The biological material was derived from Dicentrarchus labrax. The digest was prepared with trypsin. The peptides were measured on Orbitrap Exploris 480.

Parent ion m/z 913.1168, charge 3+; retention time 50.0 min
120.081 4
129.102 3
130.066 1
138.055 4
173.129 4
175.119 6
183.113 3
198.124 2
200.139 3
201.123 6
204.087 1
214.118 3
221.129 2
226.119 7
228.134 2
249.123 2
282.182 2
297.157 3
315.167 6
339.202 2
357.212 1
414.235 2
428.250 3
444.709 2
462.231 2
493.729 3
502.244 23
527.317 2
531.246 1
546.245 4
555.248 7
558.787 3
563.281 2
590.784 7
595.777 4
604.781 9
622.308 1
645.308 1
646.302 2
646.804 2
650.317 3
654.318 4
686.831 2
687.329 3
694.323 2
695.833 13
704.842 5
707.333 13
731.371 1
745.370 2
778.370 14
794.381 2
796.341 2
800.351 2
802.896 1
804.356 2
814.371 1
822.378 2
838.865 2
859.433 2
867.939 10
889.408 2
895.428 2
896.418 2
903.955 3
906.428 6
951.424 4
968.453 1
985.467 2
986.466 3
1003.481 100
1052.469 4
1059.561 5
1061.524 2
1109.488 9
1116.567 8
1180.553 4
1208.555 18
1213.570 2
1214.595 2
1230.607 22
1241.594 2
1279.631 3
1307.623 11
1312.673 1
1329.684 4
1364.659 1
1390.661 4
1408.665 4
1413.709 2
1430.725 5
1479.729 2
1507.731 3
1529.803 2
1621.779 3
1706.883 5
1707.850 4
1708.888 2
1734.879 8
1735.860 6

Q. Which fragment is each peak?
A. {"y1 +R": 175.119, "y4 +SAE": 462.231, "y5 +T": 563.281, "y6 +S": 650.317, "y7 +G": 707.333, "y8 +A": 778.370, "y9 +Q": 906.428, "y10 +P": 1003.481, "y10^2+": 502.244, "y11 +L": 1116.567, "y11^2+": 558.787, "y12 +N": 1230.607, "y13 +V": 1329.684, "y14 +T": 1430.725, "y15 +V": 1529.803, "b2 +FT": 249.123, "b6": 694.323, "b7 +Q": 822.378, "b8 +E": 951.424, "b9 +T": 1052.469, "b10 +G": 1109.488, "b10^2+": 555.248, "b11 +V": 1208.555, "b11^2+": 604.781, "b12 +V": 1307.623, "b12^2+": 654.318, "b13 +T": 1408.665, "b13^2+": 704.842, "b14 +V": 1507.731, "b15 +N": 1621.779, "b16 +L": 1734.879, "b16^2+": 867.939, "y9-NH3": 889.408, "y9-H2O^2+": 444.709, "y10-H2O": 985.467, "y10-NH3^2+": 493.729, "y14-NH3": 1413.709, "b7-H2O": 804.356, "b11-H2O^2+": 595.777, "b12-H2O^2+": 645.308, "b13-H2O": 1390.661, "b13-H2O^2+": 695.833, "b14-H2O^2+": 745.370, "b16-NH3^2+": 859.433, "a2": 221.129, "a7": 794.381, "a12": 1279.631, "a16": 1706.883, "int VT-CO": 173.129, "int VT-H2O": 183.113, "int PQ-CO": 198.124, "int NL-CO": 200.139, "int VT": 201.123, "int VN": 214.118, "int PQ": 226.119, "int NL": 228.134, "int PQA": 297.157, "int TVN": 315.167, "int LPQ": 339.202, "int TGVV": 357.212, "int VTVN": 414.235, "int TVNL": 428.250, "immonium F": 120.081}

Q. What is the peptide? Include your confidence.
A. FTSSRDQETGVVTVNLPQAGSTSAER (99%)

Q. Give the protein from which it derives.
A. trypsin (cfi, A0A8C4H1E1), residues 148 to 173.

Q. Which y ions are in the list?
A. y1, y4, y5, y6, y7, y8, y9, y10, y11, y12, y13, y14 and y15.

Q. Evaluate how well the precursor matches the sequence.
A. From the calculated m/z, 913.1178, an error of -1.1 ppm follows.